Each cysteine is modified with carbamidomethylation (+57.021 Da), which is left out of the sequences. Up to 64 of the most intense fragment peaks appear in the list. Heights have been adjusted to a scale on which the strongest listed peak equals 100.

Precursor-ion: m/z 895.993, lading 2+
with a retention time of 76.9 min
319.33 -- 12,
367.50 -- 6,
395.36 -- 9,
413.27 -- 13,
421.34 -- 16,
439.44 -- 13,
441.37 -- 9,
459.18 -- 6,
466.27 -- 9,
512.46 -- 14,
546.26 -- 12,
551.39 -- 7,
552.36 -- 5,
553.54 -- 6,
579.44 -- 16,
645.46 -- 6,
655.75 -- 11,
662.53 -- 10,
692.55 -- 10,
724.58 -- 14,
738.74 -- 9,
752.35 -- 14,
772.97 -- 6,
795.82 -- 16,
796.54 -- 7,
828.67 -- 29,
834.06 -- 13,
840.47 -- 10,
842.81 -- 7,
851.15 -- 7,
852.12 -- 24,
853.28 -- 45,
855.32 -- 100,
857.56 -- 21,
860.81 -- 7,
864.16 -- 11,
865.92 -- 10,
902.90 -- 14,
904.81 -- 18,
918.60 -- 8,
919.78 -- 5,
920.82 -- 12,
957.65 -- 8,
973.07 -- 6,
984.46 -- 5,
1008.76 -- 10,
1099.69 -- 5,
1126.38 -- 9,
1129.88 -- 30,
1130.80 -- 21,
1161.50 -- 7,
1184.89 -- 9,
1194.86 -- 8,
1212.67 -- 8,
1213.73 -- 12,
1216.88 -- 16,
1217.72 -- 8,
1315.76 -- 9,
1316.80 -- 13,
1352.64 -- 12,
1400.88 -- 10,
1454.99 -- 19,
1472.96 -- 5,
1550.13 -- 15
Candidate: QLSM[Oxidation]VSPLQVILFGSR
Est. probability: 99%
Elemental formula: C80H135N21O23S
Calculated monoisotopic mass: 1789.9760 Da
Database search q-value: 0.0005
Organism: Drosophila melanogaster
Precursor neutral mass: 1789.971 Da
Fragment matches: [(319.33, "y3"), (466.27, "y4"), (579.44, "y5"), (692.55, "y6"), (1129.88, "y10"), (1216.88, "y11"), (1315.76, "y12"), (1550.13, "y14"), (662.53, "b6"), (1099.69, "b10"), (1212.67, "b11"), (1472.96, "b13"), (459.18, "b4-NH3"), (645.46, "b6-NH3"), (1194.86, "b11-H2O"), (1454.99, "b13-H2O"), (1130.80, "y10 13C"), (1217.72, "y11 13C")]

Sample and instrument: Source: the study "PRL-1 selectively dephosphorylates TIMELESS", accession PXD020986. This one is from Drosophila melanogaster. Recorded for this sample: strain: S2; material: cells, immunoprecipitated gel band. Proteins were digested with trypsin. The spectra come from LTQ Orbitrap Elite, and fragmentation was by CID. Expect fragment mass errors of up to 0.5 m/z.